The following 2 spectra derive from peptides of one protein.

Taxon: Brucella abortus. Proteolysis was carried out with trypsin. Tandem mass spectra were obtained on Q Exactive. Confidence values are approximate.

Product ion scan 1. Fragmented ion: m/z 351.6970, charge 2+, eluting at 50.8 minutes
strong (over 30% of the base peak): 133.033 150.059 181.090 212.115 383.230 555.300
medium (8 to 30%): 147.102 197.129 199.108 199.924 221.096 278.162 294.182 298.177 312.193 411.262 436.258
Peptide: VPTLAAM [very strong]
Marked peaks:
y1: 150.059
b2: 197.129
y2: 221.096
int PTL-H2O: 294.182
b3: 298.177
int PTL: 312.193
int PTLA: 383.230
b4: 411.262

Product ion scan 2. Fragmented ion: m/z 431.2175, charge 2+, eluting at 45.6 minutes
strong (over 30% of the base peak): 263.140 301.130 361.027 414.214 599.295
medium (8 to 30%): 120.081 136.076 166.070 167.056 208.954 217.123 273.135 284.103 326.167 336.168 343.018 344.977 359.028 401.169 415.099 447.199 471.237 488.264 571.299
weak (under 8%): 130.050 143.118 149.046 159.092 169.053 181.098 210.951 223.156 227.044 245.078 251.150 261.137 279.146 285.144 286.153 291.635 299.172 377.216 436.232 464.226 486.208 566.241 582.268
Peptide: YHIGQPF [strong]
Marked peaks:
imm F: 120.081
imm Y: 136.076
int HI-CO: 223.156
int HI: 251.150
y2: 263.140
a2: 273.135
b5-NH3++: 291.635
int IGQ: 299.172
b2: 301.130
b3: 414.214
int HIGQ: 436.232
b4: 471.237
a5: 571.299
b5-NH3: 582.268
b5: 599.295

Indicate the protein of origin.
Citrate synthase (gltA, Q57CZ1).

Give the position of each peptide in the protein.
VPTLAAM (169-175), YHIGQPF (179-185).

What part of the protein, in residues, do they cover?
Coverage: 14 of 430 residues, 3%.